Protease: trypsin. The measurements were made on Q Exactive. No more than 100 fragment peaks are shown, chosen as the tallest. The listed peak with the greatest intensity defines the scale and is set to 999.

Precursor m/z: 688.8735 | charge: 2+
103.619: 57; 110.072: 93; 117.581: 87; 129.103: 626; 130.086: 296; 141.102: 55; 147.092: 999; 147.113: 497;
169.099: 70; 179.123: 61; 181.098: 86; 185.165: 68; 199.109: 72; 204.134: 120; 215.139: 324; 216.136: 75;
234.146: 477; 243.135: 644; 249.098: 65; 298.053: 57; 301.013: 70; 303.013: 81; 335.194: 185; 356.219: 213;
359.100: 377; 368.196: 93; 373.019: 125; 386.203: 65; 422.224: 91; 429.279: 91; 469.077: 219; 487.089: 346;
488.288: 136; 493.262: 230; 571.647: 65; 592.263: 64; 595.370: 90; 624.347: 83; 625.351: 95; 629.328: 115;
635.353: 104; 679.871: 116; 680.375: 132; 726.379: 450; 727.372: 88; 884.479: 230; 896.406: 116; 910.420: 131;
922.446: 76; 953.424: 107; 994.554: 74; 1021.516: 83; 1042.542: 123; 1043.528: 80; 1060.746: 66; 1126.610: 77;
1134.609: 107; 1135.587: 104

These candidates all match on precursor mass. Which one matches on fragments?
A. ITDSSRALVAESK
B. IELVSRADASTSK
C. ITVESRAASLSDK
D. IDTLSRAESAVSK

B fits best. b and y ions matched in the spectrum: 3 for A, 12 for B, 2 for C and 2 for D.

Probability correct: 99%
Peaks accounted for:
y1-18	129.103
y1-17	130.086
y1	147.113
a2	215.139
y2-18	216.136
y2	234.146
b2	243.135
y3	335.194
b3	356.219
y4	422.224
y5	493.262
prec-18(2+)	679.871
prec-18(2+) isotope	680.375
b8	884.479
y9	922.446
y10	1021.516
b10	1042.542
y11	1134.609